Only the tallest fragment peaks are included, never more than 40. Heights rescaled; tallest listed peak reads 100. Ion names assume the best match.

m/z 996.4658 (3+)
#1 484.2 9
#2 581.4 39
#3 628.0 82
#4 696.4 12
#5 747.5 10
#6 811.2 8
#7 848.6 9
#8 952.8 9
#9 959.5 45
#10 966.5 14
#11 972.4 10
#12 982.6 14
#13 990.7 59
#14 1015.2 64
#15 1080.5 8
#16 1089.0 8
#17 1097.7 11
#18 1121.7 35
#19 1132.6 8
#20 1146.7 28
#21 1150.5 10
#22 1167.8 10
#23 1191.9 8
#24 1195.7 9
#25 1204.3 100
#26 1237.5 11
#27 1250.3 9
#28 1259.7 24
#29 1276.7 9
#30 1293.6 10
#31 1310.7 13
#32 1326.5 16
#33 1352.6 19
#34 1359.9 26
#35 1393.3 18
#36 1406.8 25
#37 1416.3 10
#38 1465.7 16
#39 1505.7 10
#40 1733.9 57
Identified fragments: y(5) (581.4) | y(6) +D (696.4) | y(10) (1167.8) | y(11)^2 +S (628.0) | y(18)^2 (1015.2) | y(22)^2 (1259.7) | y(24)^2 +AE (1359.9) | b(6) (747.5) | b(8) +PD (959.5) | b(11) +SSC(cam) (1293.6) | b(12) +L (1406.8) | b(13) +V (1505.7) | b(15) +ID (1733.9) | b(19)^2 (1089.0) | b(20)^2 +D (1146.7) | b(21)^2 +D (1204.3) | y(10)-NH3 (1150.5) | y(12)-NH3 (1352.6) | prec-H2O^3 (990.7)
Interpretation: IRAENYPDSSC(cam)LVIDSAERDDSGVYR
Confidence: 99%
Alternative assignments: none close
Modified residues: carbamidomethylation on C11
Formula: C124H195N37O47S
Explained intensity: 71%
Species: Pogona vitticeps
Neutral mass: 2986.376 Da
Stretches of unproven order: I1-R2, A3-E4, N5-Y6, P7-D8, S9-C11, I14-D15, A17-R19, S22-R26

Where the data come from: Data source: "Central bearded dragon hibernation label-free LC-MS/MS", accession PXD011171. Biological source: Pogona vitticeps. enzyme=trypsin. What were the spectra measured on? Orbitrap Fusion Lumos. Fragment tolerance: 0.5 m/z.